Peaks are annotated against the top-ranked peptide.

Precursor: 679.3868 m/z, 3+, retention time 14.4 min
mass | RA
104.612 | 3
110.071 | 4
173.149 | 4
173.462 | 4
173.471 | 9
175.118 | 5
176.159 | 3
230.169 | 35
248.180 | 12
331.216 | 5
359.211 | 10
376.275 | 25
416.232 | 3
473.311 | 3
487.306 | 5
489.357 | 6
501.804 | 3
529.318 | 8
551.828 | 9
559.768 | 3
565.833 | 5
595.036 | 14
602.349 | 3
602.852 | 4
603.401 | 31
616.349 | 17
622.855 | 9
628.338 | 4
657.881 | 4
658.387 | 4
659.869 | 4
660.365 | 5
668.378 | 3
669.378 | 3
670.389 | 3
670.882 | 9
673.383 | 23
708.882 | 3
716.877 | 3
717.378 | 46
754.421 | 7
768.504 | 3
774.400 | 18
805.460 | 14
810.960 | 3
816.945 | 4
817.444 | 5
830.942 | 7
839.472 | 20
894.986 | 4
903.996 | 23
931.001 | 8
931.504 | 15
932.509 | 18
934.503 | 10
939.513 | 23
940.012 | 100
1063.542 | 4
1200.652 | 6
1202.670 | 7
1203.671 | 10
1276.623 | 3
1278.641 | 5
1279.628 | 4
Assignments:
376.275 → y1 +K(tmt)
489.357 → y2 +I
603.401 → y3 +N
805.460 → y5 +SD
934.503 → y6 +E
1063.542 → y7 +E
754.421 → y9^2 +SK(tmt)
810.960 → y10^2 +L
839.472 → y11^2 +G
359.211 → b1 +(tmt)-E
416.232 → b2 +G
529.318 → b3 +L
616.349 → b4 +S
487.306 → b5^2 +K(tmt)
551.828 → b6^2 +E
659.869 → b8^2 +ES
717.378 → b9^2 +D
774.400 → b10^2 +N
830.942 → b11^2 +I
331.216 → a1
673.383 → parent-H2O^3
230.169 → whole tag
Best match: (tmt)-EGLSK(tmt)EESDNIK(tmt) (confidence 0.99)
Modified residues: a TMT 6/10/11-plex tag on the N-terminus, a TMT 6/10/11-plex tag on K5 and a TMT 6/10/11-plex tag on K12 | Calculated monoisotopic mass: 2035.1406 Da | Mass error: -1.0 ppm | Intensity explained: 46% | Backbone bonds with an ion: 11 of 11 | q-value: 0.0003 | Measured neutral mass: 2035.139 Da | Stretches of unproven order: none

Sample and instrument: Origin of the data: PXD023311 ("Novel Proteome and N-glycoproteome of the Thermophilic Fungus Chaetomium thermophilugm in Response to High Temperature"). This sample is of Thermochaetoides thermophila origin. Sample conditions: strain: CGMCC 3.17990; material: mycelium; medium: CCM medium; time: 3 days growth; temperature: 30, 50 and 55 °C mixed in one TMT set; fraction: 7. Digested with trypsin. Instrument: Q Exactive Plus, HCD.